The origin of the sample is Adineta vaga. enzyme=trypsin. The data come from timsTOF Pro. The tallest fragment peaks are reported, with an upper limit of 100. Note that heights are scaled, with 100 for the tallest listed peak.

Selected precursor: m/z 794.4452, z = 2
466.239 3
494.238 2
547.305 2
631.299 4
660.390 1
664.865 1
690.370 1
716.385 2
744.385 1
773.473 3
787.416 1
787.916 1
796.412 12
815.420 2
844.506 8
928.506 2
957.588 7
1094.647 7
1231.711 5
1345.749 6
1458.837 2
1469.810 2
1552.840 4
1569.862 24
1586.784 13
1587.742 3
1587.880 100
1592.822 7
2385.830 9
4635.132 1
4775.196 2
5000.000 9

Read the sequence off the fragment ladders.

Neutral mass 1586.876 Da (precursor m/z 794.4452, 2+).

y ions, from the C-terminus, starting at water plus a proton (19.018):
y 547.305: +528.287 = an open gap
y 660.390: +113.085 = L/I
y 773.473: +113.083 = L/I
y 844.506: +71.033 = A
y 957.588: +113.082 = L/I
y 1094.647: +137.059 = H
y 1231.711: +137.064 = H
y 1345.749: +114.038 = N
y 1458.837: +113.088 = L/I
Step from the final y ion to the whole peptide (MH+): 129.05 = E

b-ion ladder, read starting at the N-terminus, from a single proton (1.007):
b 494.238: +493.231 = an open gap
b 631.299: +137.061 = H
b 744.385: +113.086 = L/I
b 815.420: +71.035 = A
b 928.506: +113.086 = L/I

That gives ELNHHLALL(528.287 Da); these steps do not settle the rest. L = Leu or Ile.

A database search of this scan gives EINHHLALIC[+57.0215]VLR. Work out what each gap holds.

The gap of 528.287 is C[+57.0215]VLR, calculated 528.284.
Its calculated mass is 1586.872 Da, and the precursor gives 1586.876.

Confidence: secure
Ion assignments:
547.305 y4+
660.390 y5+ +I
773.473 y6+ +L
844.506 y7+ +A
957.588 y8+ +L
1094.647 y9+ +H
1231.711 y10+ +H
1345.749 y11+ +N
1458.837 y12+ +I
494.238 b4+
631.299 b5+ +H
744.385 b6+ +L
815.420 b7+ +A
928.506 b8+ +L
664.865 y11-NH3++
466.239 a4+
716.385 a6+
1587.880 precursor+